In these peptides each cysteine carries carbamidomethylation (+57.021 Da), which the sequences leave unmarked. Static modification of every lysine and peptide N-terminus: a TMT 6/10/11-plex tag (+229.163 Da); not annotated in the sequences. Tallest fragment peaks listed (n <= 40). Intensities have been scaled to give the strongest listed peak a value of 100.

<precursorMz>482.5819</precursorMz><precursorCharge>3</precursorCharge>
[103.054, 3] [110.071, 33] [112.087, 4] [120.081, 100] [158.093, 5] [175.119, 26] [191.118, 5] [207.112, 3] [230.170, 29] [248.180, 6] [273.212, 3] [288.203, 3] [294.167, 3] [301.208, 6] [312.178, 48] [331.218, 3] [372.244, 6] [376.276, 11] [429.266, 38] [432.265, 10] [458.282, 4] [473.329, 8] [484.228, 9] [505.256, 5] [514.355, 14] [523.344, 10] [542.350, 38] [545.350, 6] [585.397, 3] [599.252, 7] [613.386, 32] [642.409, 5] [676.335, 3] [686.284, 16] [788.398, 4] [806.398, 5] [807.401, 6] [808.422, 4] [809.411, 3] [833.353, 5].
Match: AAGLAFSDGDHR
Confidence: confident
Monoisotopic mass: 1444.7262 Da
Bond coverage: 10 of 11
Order not shown by the fragments: G9-D10
Peak annotations:
[103.054, 3] [?] [110.071, 33] [immonium H] [112.087, 4] [immonium R-NH3] [120.081, 100] [immonium F] [158.093, 5] [y1-NH3+] [175.119, 26] [y1+] [191.118, 5] [?] [207.112, 3] [?] [230.170, 29] [cleaved tag] [248.180, 6] [?] [273.212, 3] [a1+] [288.203, 3] [?] [294.167, 3] [y2-H2O+] [301.208, 6] [b1+] [312.178, 48] [y2+] [331.218, 3] [?] [372.244, 6] [b2+] [376.276, 11] [?] [429.266, 38] [b3+] [432.265, 10] [?] [458.282, 4] [?] [473.329, 8] [?] [484.228, 9] [y4+] [505.256, 5] [?] [514.355, 14] [a4+] [523.344, 10] [?] [542.350, 38] [b4+] [545.350, 6] [?] [585.397, 3] [?] [599.252, 7] [y5+] [613.386, 32] [b5+] [642.409, 5] [?] [676.335, 3] [?] [686.284, 16] [y6+] [788.398, 4] [?] [806.398, 5] [?] [807.401, 6] [?] [808.422, 4] [?] [809.411, 3] [?] [833.353, 5] [y7+].

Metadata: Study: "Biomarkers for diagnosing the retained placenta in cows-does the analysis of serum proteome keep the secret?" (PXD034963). The analysed material came from Bos taurus. Sample details: material: serum; time: 12-24 h after calving; mixed groups: retained placenta and physiologic puerperium samples plus pooled internal standard. Proteolysis: trypsin. Recorded on Q Exactive.